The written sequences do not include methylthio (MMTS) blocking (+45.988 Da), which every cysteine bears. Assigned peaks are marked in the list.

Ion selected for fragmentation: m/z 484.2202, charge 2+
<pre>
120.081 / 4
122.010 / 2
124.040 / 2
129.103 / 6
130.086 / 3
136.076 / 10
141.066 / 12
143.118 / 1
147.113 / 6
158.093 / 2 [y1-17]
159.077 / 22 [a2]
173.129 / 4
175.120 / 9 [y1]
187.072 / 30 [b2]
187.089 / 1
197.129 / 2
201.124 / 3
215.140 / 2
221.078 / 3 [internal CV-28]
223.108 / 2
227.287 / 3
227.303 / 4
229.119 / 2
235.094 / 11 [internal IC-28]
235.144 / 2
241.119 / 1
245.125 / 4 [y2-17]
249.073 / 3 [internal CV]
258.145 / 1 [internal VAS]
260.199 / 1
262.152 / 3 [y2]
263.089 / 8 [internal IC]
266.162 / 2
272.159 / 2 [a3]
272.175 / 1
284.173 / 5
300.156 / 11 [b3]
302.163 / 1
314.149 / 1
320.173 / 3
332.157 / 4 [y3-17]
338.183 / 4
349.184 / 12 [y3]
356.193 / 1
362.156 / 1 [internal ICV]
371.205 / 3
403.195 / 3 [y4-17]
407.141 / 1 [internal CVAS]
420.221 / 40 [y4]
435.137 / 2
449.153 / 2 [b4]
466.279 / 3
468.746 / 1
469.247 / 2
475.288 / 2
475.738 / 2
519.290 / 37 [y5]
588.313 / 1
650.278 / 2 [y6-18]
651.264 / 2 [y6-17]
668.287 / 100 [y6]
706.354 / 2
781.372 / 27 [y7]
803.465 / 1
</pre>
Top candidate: GEICVASSR (almost certain, 99%)
Modified residues: only the fixed ones | Calculated mass: 966.4263 Da | Mass error: -0.5 ppm | Intensity explained: 76% | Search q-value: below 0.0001

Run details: The material is from Arabidopsis thaliana. Conditions of this sample: strain: Col-0; material: seedlings, 7-day-old; extract: streptavidin pull-down of biotinylated proteins, on-bead trypsin digest. Protease for the digest: trypsin. The fragmentation method was HCD, and the measurements were made on Orbitrap Exploris 480.